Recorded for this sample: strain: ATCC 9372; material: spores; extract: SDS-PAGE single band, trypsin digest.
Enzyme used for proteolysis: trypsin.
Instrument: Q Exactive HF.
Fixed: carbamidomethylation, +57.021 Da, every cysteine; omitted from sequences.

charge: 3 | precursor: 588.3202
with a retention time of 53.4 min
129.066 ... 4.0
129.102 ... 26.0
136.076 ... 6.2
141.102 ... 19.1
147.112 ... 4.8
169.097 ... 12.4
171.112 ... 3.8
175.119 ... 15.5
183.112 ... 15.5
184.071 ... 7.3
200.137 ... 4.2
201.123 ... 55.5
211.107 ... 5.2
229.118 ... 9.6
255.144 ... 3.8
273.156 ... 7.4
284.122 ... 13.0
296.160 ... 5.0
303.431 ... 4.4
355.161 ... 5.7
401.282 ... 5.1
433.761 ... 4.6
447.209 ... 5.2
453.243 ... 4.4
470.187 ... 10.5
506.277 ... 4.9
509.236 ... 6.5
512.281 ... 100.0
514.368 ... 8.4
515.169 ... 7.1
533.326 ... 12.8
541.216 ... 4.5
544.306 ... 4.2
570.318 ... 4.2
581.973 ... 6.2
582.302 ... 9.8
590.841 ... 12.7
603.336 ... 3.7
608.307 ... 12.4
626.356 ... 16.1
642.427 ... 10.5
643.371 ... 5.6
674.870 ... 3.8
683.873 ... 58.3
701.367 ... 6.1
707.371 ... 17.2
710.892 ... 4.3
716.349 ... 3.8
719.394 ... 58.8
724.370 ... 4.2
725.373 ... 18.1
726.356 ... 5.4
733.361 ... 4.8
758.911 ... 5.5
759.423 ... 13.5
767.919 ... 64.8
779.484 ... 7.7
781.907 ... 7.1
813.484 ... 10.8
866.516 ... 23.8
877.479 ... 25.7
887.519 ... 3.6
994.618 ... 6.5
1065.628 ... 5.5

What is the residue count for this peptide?
Peptide length = 16 residues.

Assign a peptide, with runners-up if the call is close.
EVPADADAKSHQLLLR
Match confidence: 0.99

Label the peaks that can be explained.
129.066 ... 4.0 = ?
129.102 ... 26.0 = ?
136.076 ... 6.2 = ?
141.102 ... 19.1 = internal PA-CO
147.112 ... 4.8 = ?
169.097 ... 12.4 = internal PA
171.112 ... 3.8 = ?
175.119 ... 15.5 = y1
183.112 ... 15.5 = ?
184.071 ... 7.3 = ?
200.137 ... 4.2 = internal AK
201.123 ... 55.5 = a2
211.107 ... 5.2 = b2-H2O
229.118 ... 9.6 = b2
255.144 ... 3.8 = ?
273.156 ... 7.4 = ?
284.122 ... 13.0 = internal PAD
296.160 ... 5.0 = ?
303.431 ... 4.4 = ?
355.161 ... 5.7 = internal PADA
401.282 ... 5.1 = y3
433.761 ... 4.6 = y7^2+
447.209 ... 5.2 = ?
453.243 ... 4.4 = ?
470.187 ... 10.5 = internal PADAD
506.277 ... 4.9 = ?
509.236 ... 6.5 = ?
512.281 ... 100.0 = y14^3+
514.368 ... 8.4 = y4
515.169 ... 7.1 = ?
533.326 ... 12.8 = y9^2+
541.216 ... 4.5 = ?
544.306 ... 4.2 = ?
570.318 ... 4.2 = ?
581.973 ... 6.2 = ?
582.302 ... 9.8 = ?
590.841 ... 12.7 = y10^2+
603.336 ... 3.7 = ?
608.307 ... 12.4 = ?
626.356 ... 16.1 = y11^2+
642.427 ... 10.5 = y5
643.371 ... 5.6 = ?
674.870 ... 3.8 = y12-H2O^2+
683.873 ... 58.3 = y12^2+
701.367 ... 6.1 = ?
707.371 ... 17.2 = ?
710.892 ... 4.3 = ?
716.349 ... 3.8 = ?
719.394 ... 58.8 = y13^2+
724.370 ... 4.2 = ?
725.373 ... 18.1 = ?
726.356 ... 5.4 = ?
733.361 ... 4.8 = ?
758.911 ... 5.5 = y14-H2O^2+
759.423 ... 13.5 = ?
767.919 ... 64.8 = y14^2+
779.484 ... 7.7 = y6
781.907 ... 7.1 = ?
813.484 ... 10.8 = ?
866.516 ... 23.8 = y7
877.479 ... 25.7 = ?
887.519 ... 3.6 = ?
994.618 ... 6.5 = y8
1065.628 ... 5.5 = ?
Probable co-eluting peptide: GSGVGIVVGTGM(ox)K, charge 2, m/z 589.32; its peaks: y1 = 147.112 | y5 = 509.236 | b7 = 570.318 | y6 = 608.307 | y7 = 707.371 | y9 = 877.479